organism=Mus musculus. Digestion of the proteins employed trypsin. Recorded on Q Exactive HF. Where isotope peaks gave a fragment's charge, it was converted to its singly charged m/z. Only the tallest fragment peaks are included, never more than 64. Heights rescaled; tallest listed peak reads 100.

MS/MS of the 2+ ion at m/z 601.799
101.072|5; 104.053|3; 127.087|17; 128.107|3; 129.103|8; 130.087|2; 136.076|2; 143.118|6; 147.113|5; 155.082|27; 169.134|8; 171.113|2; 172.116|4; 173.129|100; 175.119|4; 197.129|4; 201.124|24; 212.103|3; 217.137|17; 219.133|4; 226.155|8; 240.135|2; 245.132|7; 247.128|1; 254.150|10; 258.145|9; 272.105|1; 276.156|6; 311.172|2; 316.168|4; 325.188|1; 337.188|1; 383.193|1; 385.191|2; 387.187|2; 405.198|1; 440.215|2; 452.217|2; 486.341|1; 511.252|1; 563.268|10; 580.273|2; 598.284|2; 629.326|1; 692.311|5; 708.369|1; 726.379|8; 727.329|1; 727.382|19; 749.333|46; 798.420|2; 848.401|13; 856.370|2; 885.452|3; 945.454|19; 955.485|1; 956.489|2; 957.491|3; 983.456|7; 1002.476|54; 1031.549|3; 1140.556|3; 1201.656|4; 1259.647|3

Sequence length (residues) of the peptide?
Length: 12 residues.

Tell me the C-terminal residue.
Lysine, written K.

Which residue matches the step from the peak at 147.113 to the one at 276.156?
Spacing 129.043 -> glutamate (E), residue mass 129.043.

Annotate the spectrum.
m/z 127.087: internal GP-CO
m/z 129.103: y_1-H2O
m/z 130.087: y_1-NH3
m/z 147.113: y_1
m/z 155.082: internal GP
m/z 169.134: internal PV-CO
m/z 173.129: a_2
m/z 197.129: internal PV
m/z 201.124: b_2
m/z 240.135: b_3-H2O
m/z 254.150: internal VGP
m/z 258.145: b_3
m/z 276.156: y_2
m/z 311.172: internal GPVG
m/z 337.188: b_4-H2O
m/z 383.193: internal PVGE
m/z 387.187: y_3-H2O
m/z 405.198: y_3
m/z 563.268: y_5
m/z 692.311: y_6
m/z 749.333: y_7
m/z 848.401: y_8
m/z 945.454: y_9
m/z 1002.476: y_10

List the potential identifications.
TVGPVGEASEEK
Match probability: 99%

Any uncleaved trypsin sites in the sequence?
It has none.

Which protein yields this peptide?
Protein SON (Son, Q9QX47), residues 1583 to 1594.